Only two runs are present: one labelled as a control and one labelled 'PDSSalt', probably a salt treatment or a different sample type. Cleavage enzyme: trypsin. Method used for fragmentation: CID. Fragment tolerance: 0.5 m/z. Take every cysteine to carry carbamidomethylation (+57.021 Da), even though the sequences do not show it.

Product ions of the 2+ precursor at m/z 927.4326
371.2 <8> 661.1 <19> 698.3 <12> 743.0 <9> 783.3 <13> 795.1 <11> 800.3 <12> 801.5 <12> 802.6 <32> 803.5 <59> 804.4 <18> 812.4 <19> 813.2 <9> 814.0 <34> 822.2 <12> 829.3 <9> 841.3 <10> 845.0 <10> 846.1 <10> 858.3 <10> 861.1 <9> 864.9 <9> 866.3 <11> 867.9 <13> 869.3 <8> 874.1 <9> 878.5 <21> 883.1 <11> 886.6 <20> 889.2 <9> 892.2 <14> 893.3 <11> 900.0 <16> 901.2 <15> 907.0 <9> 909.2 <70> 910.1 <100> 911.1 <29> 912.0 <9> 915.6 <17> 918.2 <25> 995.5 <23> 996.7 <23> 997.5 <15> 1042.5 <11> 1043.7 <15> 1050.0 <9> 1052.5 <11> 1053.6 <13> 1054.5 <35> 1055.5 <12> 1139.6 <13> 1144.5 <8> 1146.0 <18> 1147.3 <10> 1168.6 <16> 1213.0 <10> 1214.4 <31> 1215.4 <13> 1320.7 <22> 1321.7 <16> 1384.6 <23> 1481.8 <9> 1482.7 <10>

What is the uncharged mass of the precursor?
1852.851 Da, i.e. (m/z − 1.00728) × 2.

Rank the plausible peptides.
NILEGLCGNANSSYWR
Match probability: 99%

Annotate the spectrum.
1054.5 -> y9; 814.0 -> y14(2+); 1214.4 -> y10; 1384.6 -> y12; 812.4 -> y6; 1215.4 -> y10 M+1; 783.3 -> b7-NH3; 1055.5 -> y9 M+1; 698.3 -> y5; 800.3 -> b7; 1042.5 -> b10; 813.2 -> y6 M+1

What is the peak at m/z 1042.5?
The signal at m/z 1042.5 corresponds to b10, namely the first 10 residues (NILEGLCGNA), charge 1+.

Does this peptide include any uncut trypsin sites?
There are none.

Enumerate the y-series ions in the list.
y5, y6, y9, y10, y12 and y14.